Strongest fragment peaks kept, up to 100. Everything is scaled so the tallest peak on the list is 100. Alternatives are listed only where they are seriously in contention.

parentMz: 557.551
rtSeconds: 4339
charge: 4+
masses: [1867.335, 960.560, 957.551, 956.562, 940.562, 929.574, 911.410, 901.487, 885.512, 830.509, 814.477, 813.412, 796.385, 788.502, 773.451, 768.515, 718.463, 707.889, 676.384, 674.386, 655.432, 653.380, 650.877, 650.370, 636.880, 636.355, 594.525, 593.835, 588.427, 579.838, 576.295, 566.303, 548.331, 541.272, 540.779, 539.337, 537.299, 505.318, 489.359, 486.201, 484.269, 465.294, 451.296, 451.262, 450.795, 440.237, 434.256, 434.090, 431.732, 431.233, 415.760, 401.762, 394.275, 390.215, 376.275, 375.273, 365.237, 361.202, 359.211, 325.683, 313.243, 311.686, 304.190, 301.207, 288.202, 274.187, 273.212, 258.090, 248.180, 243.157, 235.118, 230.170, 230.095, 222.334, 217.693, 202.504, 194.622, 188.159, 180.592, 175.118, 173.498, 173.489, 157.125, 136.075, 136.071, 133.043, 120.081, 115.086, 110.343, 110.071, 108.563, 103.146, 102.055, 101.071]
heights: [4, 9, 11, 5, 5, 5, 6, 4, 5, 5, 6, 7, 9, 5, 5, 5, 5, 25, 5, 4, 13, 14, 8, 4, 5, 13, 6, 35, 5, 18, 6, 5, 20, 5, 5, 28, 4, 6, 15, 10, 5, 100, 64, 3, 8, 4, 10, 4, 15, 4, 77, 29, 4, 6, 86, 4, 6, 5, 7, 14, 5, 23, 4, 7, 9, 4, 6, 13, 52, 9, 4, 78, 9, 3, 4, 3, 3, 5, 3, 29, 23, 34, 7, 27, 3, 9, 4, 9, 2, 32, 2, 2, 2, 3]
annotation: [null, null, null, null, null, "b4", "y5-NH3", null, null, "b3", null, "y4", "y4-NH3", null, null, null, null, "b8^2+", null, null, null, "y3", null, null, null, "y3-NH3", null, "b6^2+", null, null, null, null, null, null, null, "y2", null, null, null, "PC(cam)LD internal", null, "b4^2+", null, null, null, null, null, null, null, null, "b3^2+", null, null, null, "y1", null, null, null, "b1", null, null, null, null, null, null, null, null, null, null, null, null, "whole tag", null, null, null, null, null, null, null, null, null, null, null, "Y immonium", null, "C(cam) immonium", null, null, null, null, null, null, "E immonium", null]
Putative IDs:
* (tmt)-ENK(tmt)VPC(cam)LDC(cam)NYK(tmt) | almost certain, 99%
Mods: a TMT 6/10/11-plex tag on the N-terminus, a TMT 6/10/11-plex tag on K3, carbamidomethylation on C6, carbamidomethylation on C9 and a TMT 6/10/11-plex tag on K12 | Calculated monoisotopic mass: 2226.1745 Da | Matched intensity: 44% | Bonds covered: 8 of 11 | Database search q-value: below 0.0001 | Order taken from the database: N2-K3, P5-C6, L7-D8

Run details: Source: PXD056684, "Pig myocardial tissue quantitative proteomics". In terms of species, the sample is from Sus scrofa domesticus. The peptides result from digestion with trypsin. Spectra were recorded on Orbitrap Fusion using HCD fragmentation.